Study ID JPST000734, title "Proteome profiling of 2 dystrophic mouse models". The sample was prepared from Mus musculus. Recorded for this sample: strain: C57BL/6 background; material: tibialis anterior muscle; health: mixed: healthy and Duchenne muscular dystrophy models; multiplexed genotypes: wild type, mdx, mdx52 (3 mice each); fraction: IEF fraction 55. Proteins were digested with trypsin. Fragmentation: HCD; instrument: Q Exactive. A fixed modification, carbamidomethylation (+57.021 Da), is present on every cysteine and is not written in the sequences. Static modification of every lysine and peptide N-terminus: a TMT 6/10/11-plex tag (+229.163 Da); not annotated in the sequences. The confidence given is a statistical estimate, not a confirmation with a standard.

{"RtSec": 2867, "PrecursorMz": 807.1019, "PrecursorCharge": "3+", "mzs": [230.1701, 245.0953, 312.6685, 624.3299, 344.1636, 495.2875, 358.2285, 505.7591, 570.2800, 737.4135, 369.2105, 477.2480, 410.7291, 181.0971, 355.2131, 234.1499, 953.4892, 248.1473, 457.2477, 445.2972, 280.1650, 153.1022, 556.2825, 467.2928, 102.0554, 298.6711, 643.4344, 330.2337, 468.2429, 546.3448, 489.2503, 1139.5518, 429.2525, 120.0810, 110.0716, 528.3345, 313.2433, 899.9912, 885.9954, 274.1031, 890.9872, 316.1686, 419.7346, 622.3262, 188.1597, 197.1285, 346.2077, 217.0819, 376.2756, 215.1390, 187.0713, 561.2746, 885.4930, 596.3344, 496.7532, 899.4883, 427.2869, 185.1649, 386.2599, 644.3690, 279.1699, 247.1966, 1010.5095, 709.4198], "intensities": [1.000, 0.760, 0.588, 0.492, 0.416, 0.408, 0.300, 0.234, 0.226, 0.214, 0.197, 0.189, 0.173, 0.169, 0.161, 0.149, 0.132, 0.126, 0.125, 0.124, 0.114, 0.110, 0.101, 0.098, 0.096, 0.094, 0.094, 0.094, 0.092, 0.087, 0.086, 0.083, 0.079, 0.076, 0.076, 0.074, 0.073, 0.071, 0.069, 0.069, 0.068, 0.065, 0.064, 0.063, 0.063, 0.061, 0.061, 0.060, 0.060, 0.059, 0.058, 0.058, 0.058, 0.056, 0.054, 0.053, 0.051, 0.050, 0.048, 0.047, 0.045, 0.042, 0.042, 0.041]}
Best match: QHEITDGEITSKPM[Oxidation]VLF
Est. probability: 80%
Next best: QHEITDGEITSKP[Oxidation]MVLF (15%)
The peaks do not settle the modification site.
From protein: Sarcalumenin (Srl, Q7TQ48); Position in protein: 81-97; Species: Mus musculus
Fragment assignments for the leading candidate:
imm. E: 102.0554
imm. H: 110.0716
imm. F: 120.0810
int(GE): 187.0713
int(IT-18): 197.1285
int(IT): 215.1390
int(TD): 217.0819
cleaved tag: 230.1701
int(PM[Oxidation]): 245.0953
b2^2+: 248.1473
int(TDG): 274.1031
y2: 279.1699
b3^2+: 312.6685
a1: 330.2337
int(PM[Oxidation]V): 344.1636
b1: 358.2285
b4^2+: 369.2105
b5-18^2+: 410.7291
b5^2+: 419.7346
int(SK-18): 427.2869
int(SK): 445.2972
int(PM[Oxidation]VL): 457.2477
a2: 467.2928
b6-18^2+: 468.2429
b6^2+: 477.2480
b2: 495.2875
b7-18^2+: 496.7532
b7^2+: 505.7591
int(TSK-18): 528.3345
int(TSK): 546.3448
b8-18^2+: 561.2746
b8^2+: 570.2800
a3: 596.3344
y5: 622.3262
b3: 624.3299
a4: 709.4198
b4: 737.4135
b12^2+: 899.4883
b12^2+ isotope: 899.9912
b6: 953.4892
b7: 1010.5095
b8: 1139.5518